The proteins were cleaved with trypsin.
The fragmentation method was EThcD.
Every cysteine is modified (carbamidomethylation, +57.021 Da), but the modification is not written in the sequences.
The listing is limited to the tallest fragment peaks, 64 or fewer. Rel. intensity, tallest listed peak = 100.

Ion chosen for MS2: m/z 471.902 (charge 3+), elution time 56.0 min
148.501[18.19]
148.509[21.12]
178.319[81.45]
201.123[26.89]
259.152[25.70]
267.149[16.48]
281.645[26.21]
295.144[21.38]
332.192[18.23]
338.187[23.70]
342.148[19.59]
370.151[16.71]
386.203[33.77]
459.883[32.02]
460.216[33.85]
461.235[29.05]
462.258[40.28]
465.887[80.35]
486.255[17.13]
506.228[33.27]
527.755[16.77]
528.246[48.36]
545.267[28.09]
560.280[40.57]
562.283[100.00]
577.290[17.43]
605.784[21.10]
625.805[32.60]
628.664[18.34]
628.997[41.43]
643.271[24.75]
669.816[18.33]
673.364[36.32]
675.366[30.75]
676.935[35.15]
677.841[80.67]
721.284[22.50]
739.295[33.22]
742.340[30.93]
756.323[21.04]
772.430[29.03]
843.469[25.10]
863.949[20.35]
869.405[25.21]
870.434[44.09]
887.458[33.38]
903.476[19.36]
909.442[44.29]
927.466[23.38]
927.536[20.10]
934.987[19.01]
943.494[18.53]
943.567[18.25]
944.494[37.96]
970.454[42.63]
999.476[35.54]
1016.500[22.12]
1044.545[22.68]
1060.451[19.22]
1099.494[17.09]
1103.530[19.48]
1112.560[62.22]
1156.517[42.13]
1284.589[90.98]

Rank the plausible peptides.
FFSEDVKEIDGK
Assignment confidence: 99%
Other possibilities: none

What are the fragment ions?
267.15 a2, 295.14 b2, 486.26 int. KEID, 528.25 c4, 545.27 z5, 560.28 y10++, 605.78 b10++, 625.81 z11++, 643.27 c5, 673.36 z6, 742.34 c6, 772.43 z7, 870.43 c7, 887.46 z8, 903.48 y8, 999.48 c8, 1016.50 z9, 1103.53 z10, 1112.56 c9
Likely interfering peptide: EMVEYSLTEGQK, charge 3, m/z 471.89; its peaks: 332.19 y3, 461.24 y4, 562.28 y5, 675.37 y6, 739.30 b6